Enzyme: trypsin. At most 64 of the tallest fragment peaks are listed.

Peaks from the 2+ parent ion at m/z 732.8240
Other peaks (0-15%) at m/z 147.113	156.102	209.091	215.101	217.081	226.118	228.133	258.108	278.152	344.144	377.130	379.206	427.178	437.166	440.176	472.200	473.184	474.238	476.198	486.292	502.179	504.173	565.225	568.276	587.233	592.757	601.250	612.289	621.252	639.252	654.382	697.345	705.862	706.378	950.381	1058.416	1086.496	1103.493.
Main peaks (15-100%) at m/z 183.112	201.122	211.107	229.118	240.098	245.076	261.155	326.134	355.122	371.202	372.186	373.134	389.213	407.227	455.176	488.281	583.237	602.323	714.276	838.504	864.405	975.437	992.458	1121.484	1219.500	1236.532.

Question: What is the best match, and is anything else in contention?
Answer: EVDEQMMNVQNK
Probability correct: 0.99
Competing matches: none found

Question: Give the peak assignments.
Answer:
147.113 y1
201.122 a2
211.107 b2-H2O
215.101 int(VD)
217.081 int(DE-CO)
228.133 int(VQ)
229.118 b2
240.098 int(EQ-H2O)
245.076 int(DE)
258.108 int(EQ)
261.155 y2
326.134 b3-H2O
344.144 b3
355.122 int(DEQ-H2O)
371.202 y3-H2O
372.186 y3-NH3
373.134 int(DEQ)
377.130 int(MMN)
389.213 y3
455.176 b4-H2O
472.200 int(VDEQ)
473.184 b4
476.198 int(MMNV)
488.281 y4
504.173 int(DEQM)
583.237 b5-H2O
601.250 b5
602.323 y5
714.276 b6-H2O
864.405 y7
975.437 y8-NH3
992.458 y8
1058.416 b9-H2O
1103.493 y9-H2O
1219.500 y10-NH3
1236.532 y10

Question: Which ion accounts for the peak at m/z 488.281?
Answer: Identity of m/z 488.281: y4 - the last 4 residues (VQNK), charge 1+.

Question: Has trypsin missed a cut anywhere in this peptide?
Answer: No, none.